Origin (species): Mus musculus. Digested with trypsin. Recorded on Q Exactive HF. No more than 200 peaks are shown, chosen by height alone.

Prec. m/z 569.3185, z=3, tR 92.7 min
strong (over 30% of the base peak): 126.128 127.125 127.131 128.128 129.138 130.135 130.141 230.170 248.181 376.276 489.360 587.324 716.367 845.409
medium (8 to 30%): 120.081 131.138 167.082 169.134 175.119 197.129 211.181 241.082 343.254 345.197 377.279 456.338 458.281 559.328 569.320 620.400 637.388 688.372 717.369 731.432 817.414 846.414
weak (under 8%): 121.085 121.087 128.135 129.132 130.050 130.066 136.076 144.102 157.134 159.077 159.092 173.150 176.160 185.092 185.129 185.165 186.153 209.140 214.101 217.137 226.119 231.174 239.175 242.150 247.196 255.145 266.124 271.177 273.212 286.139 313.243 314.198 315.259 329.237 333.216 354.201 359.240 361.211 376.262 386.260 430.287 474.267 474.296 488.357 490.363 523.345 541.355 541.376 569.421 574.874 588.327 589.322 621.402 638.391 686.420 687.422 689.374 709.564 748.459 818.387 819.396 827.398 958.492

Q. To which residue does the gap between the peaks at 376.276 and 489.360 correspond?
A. Observed difference: 113.084. Matching residue: leucine or isoleucine (L/I). Residue mass: 113.084.

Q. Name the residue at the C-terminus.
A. Lysine (K).

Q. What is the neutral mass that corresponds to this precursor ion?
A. By the relation M = (m/z − 1.00728) × 3, M is 1704.934 Da.

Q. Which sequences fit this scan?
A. (tmt)-DLEEEIQMLK(tmt) (prob. 0.99)

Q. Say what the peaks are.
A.
126.128: tag reporter
127.125: tag reporter
127.131: tag reporter
128.128: tag reporter
128.135: tag reporter
129.132: tag reporter
129.138: tag reporter
130.135: tag reporter
130.141: tag reporter
131.138: tag reporter
230.170: tag ion
231.174: tag ion M+1
242.150: internal IQ
345.197: b1+
376.276: y1+
377.279: y1+ M+1
430.287: a2+
458.281: b2+
489.360: y2+
490.363: y2+ M+1
559.328: a3+
569.320: precursor+++
587.324: b3+
588.327: b3+ M+1
620.400: y3+
621.402: y3+ M+1
688.372: a4+
689.374: a4+ M+1
716.367: b4+
717.369: b4+ M+1
731.432: y4-NH3+
748.459: y4+
817.414: a5+
827.398: b5-H2O+
845.409: b5+
846.414: b5+ M+1
958.492: b6+

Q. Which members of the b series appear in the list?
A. b1, b2, b3, b4, b5 and b6.

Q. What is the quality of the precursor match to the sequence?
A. Calculated m/z: 569.3197; error: -2.2 ppm.

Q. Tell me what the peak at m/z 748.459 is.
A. m/z 748.459 corresponds to y4+, i.e. the last 4 residues (QMLK), charge 1+.